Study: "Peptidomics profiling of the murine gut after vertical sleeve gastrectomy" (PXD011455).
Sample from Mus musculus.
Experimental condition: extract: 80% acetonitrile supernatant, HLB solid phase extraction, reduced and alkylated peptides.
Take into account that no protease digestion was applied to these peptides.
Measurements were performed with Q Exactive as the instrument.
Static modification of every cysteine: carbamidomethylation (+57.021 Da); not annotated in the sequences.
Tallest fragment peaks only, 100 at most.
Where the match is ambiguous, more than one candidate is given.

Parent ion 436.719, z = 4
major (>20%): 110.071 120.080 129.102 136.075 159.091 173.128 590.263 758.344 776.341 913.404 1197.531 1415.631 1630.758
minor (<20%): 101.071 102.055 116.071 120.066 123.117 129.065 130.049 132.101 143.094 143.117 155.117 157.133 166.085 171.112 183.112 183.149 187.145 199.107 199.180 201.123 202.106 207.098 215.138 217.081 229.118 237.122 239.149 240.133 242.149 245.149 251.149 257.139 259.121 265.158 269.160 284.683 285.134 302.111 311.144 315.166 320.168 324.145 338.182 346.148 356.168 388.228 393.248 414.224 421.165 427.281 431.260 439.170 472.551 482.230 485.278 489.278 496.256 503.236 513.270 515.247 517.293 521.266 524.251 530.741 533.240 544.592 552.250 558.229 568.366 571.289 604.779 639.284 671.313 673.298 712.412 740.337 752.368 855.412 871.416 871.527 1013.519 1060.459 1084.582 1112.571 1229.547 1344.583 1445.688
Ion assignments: 110.071 Imm-H | 120.080 Imm-F | 159.091 Imm-W | 173.128 a2 | 183.112 b2-H2O | 201.123 b2 | 257.139 internal FH-CO | 265.158 b5-H2O 2+ | 285.134 internal FH | 302.111 y2-H2O | 324.145 internal HW | 356.168 internal AFH | 472.551 y11 3+ | 503.236 internal AFHF | 515.247 y12 3+ | 530.741 y8 2+ | 533.240 y4 | 590.263 y5 | 758.344 y6-H2O | 776.341 y6 | 913.404 y7 | 1060.459 y8 | 1197.531 y9 | 1344.583 y10 | 1415.631 y11 | 1630.758 y13
Leading candidate: ISKAFHFHWGGRDW, 99%
PTMs: none
Share of listed intensity explained: 50%
Bonds covered: 10 of 13
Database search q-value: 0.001
Observed mass: 1742.847 Da
Order not fixed by the main ion series: G11-W14